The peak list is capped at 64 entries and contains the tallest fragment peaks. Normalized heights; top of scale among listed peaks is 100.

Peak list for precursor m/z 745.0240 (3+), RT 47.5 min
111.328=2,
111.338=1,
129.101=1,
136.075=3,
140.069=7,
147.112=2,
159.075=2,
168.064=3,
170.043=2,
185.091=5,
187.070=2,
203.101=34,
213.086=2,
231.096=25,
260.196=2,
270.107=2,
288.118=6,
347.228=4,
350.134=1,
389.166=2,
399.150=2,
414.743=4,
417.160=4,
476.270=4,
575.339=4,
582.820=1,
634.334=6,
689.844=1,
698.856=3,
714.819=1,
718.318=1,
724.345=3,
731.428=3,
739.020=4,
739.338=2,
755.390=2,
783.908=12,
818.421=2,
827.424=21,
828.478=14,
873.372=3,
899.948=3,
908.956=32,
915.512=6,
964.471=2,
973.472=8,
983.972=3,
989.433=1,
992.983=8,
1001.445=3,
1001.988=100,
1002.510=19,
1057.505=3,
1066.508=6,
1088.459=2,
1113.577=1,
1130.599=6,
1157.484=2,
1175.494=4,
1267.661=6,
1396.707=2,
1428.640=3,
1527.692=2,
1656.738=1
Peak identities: 147.112 y1 +K, 260.196 y2 +L, 347.228 y3 +S, 476.270 y4 +E, 575.339 y5 +V, 731.428 y7 +GV, 828.478 y8 +P, 414.743 y8++, 915.512 y9 +S, 1130.599 y11 +QS, 1267.661 y12 +H, 634.334 y12++, 1396.707 y13 +E, 698.856 y13++, 755.390 y14++ +L, 783.908 y15++ +G, 827.424 y16++ +S, 908.956 y17++ +Y, 973.472 y18++ +E, 1001.988 y19++ +G, 1066.508 y20++ +E, 231.096 b2 +TE, 288.118 b3 +G, 417.160 b4 +E, 129.101 y1-H2O, 1113.577 y11-NH3, 689.844 y13-H2O++, 818.421 y16-H2O++, 899.948 y17-H2O++, 964.471 y18-H2O++, 992.983 y19-H2O++, 1057.505 y20-H2O++, 213.086 b2-H2O, 270.107 b3-H2O, 399.150 b4-H2O, 203.101 a2, 389.166 a4, 739.020 precursor-H2O+++, 159.075 internal-EG-CO, 185.091 internal-SP, 187.070 internal-EG, 350.134 internal-GEY, 136.075 Y immonium
Rank 1: TEGEYSGLEHQSSPGVVESLK
ID confidence: confident
Theoretical neutral mass: 2232.0546 Da
Precursor error: -2.0 ppm
Share of listed intensity explained: 85%
Cleavages seen: 18 of 20
Measured neutral mass: 2232.050 Da
Stretches of unproven order: Q11-S12, G15-V16

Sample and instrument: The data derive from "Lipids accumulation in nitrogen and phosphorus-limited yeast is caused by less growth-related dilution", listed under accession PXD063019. Organisms in this study: Yarrowia lipolytica and Rhodotorula toruloides. The sample: strain: IFO0880; material: cells; method: label-free data-dependent acquisition, Orbitrap Fusion Lumos. The protein sample was treated with trypsin for digestion. The peptide ions were fragmented by HCD.